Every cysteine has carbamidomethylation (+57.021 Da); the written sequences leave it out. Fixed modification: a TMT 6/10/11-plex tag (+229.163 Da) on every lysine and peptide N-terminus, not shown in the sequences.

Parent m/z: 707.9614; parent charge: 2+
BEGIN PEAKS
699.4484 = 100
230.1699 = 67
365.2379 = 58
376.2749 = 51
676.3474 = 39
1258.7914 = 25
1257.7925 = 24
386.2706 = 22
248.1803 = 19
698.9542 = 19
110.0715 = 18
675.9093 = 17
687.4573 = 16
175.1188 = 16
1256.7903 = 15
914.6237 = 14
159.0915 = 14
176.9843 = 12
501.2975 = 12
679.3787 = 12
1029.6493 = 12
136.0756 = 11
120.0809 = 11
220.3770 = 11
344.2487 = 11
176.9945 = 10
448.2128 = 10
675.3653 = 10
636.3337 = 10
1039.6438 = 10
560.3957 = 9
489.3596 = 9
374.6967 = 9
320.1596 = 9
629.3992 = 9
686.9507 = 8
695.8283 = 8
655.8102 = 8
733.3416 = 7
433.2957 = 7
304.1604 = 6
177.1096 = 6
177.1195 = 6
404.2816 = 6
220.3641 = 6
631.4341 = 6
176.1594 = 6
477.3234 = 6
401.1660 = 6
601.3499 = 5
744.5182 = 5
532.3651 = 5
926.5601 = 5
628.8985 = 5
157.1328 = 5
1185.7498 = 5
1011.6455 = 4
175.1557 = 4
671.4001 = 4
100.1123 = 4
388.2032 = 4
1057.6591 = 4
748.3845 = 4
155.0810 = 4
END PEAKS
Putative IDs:
  RDAVLAALK (confident)
Modified residues: only the fixed ones; Elemental formula: C58[13C]8H117N15[15N]2O16; Calculated mass: 1413.9073 Da; Explained intensity: 40%; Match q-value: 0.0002; Measured neutral mass: 1413.908 Da
Fragment annotation: 376.2749 is y1; 489.3596 is y2; 560.3957 is y3; 631.4341 is y4; 744.5182 is y5; 914.6237 is y7; 1029.6493 is y8; 386.2706 is b1; 501.2975 is b2; 671.4001 is b4; 926.5601 is b7; 1039.6438 is b8; 1011.6455 is y8-18; 698.9542 is precursor-18(2+); 699.4484 is precursor-17(2+); 230.1699 is intact tag

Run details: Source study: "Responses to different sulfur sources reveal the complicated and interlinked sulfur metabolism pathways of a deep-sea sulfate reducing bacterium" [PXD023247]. The sample material stems from Oceanidesulfovibrio marinus. Experimental condition: run type: fraction series; strain: CS1; material: cells. The enzyme used for digestion was trypsin. Setup: Q Exactive Plus, HCD.